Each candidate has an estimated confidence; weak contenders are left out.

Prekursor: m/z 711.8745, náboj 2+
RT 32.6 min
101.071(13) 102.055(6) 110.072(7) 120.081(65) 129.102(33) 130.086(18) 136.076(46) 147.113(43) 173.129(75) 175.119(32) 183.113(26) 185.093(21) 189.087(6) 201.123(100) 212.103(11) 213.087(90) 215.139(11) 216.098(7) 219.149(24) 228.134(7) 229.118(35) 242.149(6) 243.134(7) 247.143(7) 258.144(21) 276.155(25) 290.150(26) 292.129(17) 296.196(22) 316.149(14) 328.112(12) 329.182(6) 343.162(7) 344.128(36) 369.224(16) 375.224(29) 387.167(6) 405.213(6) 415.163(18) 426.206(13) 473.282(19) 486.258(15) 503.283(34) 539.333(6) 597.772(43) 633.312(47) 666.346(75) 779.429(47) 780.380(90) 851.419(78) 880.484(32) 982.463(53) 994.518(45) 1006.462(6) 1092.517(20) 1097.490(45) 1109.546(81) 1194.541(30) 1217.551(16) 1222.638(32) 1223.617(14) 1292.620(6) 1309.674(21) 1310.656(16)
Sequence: LSLDNTLYQVEK
Reliability: 0.99
Mods: none; Formula: C63H103N15O22; Matched intensity: 53%; Bond coverage: 11 of 11; Protein: Kinesin-like protein KIF16B (KIF16B, Q96L93); Protein's organism: Homo sapiens; Neutral mass: 1421.734 Da; Order taken from the database: none
Fragment ions:
101.071(13)[imm. Q] 102.055(6)[imm. E] 110.072(7)[?] 120.081(65)[?] 129.102(33)[y(1)-H2O] 130.086(18)[y(1)-NH3] 136.076(46)[imm. Y] 147.113(43)[y(1)] 173.129(75)[a(2)] 175.119(32)[?] 183.113(26)[b(2)-H2O] 185.093(21)[?] 189.087(6)[?] 201.123(100)[b(2)] 212.103(11)[?] 213.087(90)[?] 215.139(11)[internal TL] 216.098(7)[internal NT] 219.149(24)[?] 228.134(7)[internal QV] 229.118(35)[internal LD] 242.149(6)[?] 243.134(7)[?] 247.143(7)[?] 258.144(21)[y(2)-H2O] 276.155(25)[y(2)] 290.150(26)[?] 292.129(17)[internal YQ] 296.196(22)[b(3)-H2O] 316.149(14)[internal SLD] 328.112(12)[?] 329.182(6)[internal NTL] 343.162(7)[internal LDN] 344.128(36)[?] 369.224(16)[?] 375.224(29)[y(3)] 387.167(6)[?] 405.213(6)[internal LYQ] 415.163(18)[?] 426.206(13)[?] 473.282(19)[?] 486.258(15)[y(4)-NH3] 503.283(34)[y(4)] 539.333(6)[?] 597.772(43)[?] 633.312(47)[?] 666.346(75)[y(5)] 779.429(47)[y(6)] 780.380(90)[?] 851.419(78)[?] 880.484(32)[y(7)] 982.463(53)[?] 994.518(45)[y(8)] 1006.462(6)[?] 1092.517(20)[y(9)-NH3] 1097.490(45)[?] 1109.546(81)[y(9)] 1194.541(30)[?] 1217.551(16)[?] 1222.638(32)[y(10)] 1223.617(14)[?] 1292.620(6)[?] 1309.674(21)[y(11)] 1310.656(16)[?]

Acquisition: organism=Homo sapiens. Experimental condition: run type: fraction series; strain: MHCC97H; material: cells; health: hepatocellular carcinoma; method: Q Exactive, data-dependent LC-MS/MS; fraction: fraction 5. Fragmentation mode: HCD.